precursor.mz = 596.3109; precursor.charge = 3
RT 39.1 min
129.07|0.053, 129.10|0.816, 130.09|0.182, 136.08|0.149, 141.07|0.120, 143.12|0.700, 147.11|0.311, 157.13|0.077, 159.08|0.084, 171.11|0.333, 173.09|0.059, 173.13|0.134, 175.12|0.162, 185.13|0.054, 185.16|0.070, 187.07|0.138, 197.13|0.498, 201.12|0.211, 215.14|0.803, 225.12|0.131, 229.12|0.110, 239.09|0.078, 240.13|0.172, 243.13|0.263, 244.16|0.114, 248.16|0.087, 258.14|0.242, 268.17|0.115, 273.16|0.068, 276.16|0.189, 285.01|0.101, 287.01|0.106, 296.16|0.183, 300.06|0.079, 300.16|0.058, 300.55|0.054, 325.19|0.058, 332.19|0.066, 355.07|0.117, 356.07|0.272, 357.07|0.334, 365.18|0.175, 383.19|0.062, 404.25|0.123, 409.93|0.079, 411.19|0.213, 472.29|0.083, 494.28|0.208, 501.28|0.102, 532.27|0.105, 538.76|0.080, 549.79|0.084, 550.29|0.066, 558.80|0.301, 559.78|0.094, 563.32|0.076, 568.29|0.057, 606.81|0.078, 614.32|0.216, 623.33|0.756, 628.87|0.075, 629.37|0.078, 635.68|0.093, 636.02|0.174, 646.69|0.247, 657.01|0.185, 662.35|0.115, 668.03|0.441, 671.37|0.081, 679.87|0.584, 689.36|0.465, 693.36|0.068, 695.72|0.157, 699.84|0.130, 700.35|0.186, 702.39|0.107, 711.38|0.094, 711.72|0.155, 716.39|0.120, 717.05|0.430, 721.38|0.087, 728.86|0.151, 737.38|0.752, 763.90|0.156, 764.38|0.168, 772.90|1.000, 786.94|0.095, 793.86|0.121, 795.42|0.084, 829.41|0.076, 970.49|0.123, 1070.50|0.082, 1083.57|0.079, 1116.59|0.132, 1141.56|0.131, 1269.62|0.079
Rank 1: ELADLEEENRALKEK (secure, 99%)
Molecular formula: C75H127N21O29; Error: +0.0 ppm; Bonds covered: 9 of 14; Source protein: Cytospin-B (Specc1, Q5SXY1); Location: 238-252; Species: Mus musculus; Observed mass: 1785.911 Da
Assigned peaks: 147.11 = y1, 276.16 = y2, 404.25 = y3, 494.28 = y8^2+, 1116.59 = y9, 558.80 = y9^2+, 623.33 = y10^2+, 679.87 = y11^2+, 737.38 = y12^2+, 772.90 = y13^2+, 243.13 = b2, 129.10 = y1-H2O, 130.09 = y1-NH3, 258.14 = y2-H2O, 549.79 = y9-H2O^2+, 550.29 = y9-NH3^2+, 614.32 = y10-H2O^2+, 728.86 = y12-NH3^2+, 763.90 = y13-H2O^2+, 764.38 = y13-NH3^2+, 225.12 = b2-H2O, 296.16 = b3-H2O, 411.19 = b4-H2O, 215.14 = a2, 300.16 = int(LAD)

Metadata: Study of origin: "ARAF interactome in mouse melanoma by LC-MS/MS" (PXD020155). The sample was taken from Mus musculus. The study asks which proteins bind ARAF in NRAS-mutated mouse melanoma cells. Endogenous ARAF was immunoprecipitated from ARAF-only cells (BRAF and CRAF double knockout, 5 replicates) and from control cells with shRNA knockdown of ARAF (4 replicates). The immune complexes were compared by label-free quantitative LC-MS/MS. Protease: trypsin. Mass spectrometer: Q Exactive HF-X. Fragmentation method: HCD.